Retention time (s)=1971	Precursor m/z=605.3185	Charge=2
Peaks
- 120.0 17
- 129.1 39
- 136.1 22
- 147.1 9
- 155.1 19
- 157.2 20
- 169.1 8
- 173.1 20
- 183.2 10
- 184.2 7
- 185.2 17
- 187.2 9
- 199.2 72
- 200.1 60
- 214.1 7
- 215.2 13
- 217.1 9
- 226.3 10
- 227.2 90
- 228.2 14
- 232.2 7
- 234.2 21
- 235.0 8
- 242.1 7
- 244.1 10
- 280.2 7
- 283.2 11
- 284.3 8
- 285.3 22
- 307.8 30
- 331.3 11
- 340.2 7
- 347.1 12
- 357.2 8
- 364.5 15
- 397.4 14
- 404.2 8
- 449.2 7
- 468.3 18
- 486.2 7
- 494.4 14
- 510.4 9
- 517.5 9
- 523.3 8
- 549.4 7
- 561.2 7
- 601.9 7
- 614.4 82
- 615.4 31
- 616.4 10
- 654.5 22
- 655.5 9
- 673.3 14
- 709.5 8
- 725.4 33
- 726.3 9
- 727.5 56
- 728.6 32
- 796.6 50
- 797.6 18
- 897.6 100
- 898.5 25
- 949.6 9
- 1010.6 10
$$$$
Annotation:
ion	m/z
y8	897.6
y7	796.6
b2	129.1
y6	725.4
y8 M+1	898.5
y5	654.5
a4	285.3
y2	234.2
y7 M+1	797.6
immonium F	120.0
y4	494.4
y3	347.1
y9	1010.6
y2-NH3	217.1
y6 M+1	726.3
y5 M+1	655.5
y1	147.1
y8²⁺	449.2
ID: AGAITAAC(+57.02)FLSK
Match probability: 0.99
PTMs: carbamidomethylation on C8
Elemental formula: C53H88N14O16S
Calculated monoisotopic mass: 1208.6223 Da
Precursor mass error: +0.1 ppm
Measured neutral mass: 1208.622 Da
Stretches of unproven order: A1-G2

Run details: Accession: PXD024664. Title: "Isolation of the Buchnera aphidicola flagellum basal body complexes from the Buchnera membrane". Sample origin: Buchnera aphidicola str. APS (Acyrthosiphon pisum). Sample details: strain: APS (symbiont of Acyrthosiphon pisum); material: Buchnera cells isolated from pea aphids; host: Acyrthosiphon pisum line LSR1, 4th instar. Digest: trypsin. Instrument of acquisition: Orbitrap Fusion. Expect fragment mass errors of up to 0.5 m/z.